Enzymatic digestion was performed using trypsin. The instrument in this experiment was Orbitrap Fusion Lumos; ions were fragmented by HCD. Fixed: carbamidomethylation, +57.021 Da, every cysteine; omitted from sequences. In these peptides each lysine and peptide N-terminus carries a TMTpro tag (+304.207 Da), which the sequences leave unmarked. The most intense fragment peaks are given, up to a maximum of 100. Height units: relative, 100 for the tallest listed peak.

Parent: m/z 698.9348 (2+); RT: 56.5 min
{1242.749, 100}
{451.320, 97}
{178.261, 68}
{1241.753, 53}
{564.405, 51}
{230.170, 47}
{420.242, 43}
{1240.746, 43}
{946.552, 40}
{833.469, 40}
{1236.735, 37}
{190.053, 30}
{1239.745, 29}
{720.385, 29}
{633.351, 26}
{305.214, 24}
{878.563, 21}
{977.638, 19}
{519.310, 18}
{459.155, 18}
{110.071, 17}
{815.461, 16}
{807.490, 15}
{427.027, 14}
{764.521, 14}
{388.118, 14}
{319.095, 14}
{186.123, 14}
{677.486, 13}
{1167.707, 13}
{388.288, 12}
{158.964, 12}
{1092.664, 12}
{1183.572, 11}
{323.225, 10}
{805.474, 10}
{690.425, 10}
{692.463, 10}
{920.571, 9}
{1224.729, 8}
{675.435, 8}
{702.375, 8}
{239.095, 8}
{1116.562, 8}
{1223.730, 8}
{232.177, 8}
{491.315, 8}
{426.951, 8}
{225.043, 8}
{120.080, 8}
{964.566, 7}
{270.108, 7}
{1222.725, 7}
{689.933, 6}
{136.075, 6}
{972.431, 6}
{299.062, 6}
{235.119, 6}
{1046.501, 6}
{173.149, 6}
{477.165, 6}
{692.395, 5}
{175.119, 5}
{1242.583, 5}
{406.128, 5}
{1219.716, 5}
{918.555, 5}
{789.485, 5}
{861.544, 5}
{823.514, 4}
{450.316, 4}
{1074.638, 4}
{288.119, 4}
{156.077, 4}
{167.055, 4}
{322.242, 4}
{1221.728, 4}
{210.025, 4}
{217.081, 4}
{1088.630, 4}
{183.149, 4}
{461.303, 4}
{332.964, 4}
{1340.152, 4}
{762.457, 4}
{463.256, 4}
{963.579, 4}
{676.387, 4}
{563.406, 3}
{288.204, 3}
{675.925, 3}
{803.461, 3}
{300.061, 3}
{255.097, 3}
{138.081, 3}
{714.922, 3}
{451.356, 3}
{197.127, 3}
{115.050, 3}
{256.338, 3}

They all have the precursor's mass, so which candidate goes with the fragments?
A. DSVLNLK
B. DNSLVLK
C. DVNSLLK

The answer is C. Matched b and y ion counts: 6 for A, 6 for B and 12 for C.

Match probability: 99%
Assigned peaks: 305.214 whole tag, 420.242 b1, 451.320 y1, 491.315 a2, 519.310 b2, 564.405 y2, 633.351 b3, 677.486 y3, 689.933 precursor-H2O²⁺, 690.425 precursor-NH3²⁺, 692.395 a4, 702.375 b4-H2O, 720.385 b4, 764.521 y4, 805.474 a5, 815.461 b5-H2O, 833.469 b5, 861.544 y5-NH3, 878.563 y5, 918.555 a6, 946.552 b6, 977.638 y6